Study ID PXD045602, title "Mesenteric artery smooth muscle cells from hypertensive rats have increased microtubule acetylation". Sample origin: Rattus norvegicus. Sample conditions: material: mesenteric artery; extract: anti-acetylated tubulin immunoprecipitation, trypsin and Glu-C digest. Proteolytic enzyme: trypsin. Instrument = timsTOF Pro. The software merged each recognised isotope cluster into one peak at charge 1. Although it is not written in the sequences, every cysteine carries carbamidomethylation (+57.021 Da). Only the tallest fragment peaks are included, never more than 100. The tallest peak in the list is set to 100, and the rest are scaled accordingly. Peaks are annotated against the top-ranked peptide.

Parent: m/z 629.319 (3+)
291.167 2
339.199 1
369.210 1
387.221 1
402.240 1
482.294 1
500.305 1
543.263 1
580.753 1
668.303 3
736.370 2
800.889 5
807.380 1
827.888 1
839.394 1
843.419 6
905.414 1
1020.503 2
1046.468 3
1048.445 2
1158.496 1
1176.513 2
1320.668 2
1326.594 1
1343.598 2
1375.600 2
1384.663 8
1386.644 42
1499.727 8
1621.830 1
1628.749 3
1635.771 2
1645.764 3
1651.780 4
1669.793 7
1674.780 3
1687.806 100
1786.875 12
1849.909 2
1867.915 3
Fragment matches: 1386.64 is y(11) | 1499.73 is y(12) +L | 800.89 is y(13)²⁺ +T | 1687.81 is y(14) +S | 1786.88 is y(15) +V | 387.22 is b(4) | 500.31 is b(5) +L | 1669.79 is y(14)-H2O | 369.21 is b(4)-H2O | 482.29 is b(5)-H2O
Match: VVSTLHIQHQDWM(ox)SGK(+4) - 65%; else VVSTLHIQHQDW(ox)MSGK(+4) - 5%
Observed mass: 1884.935 Da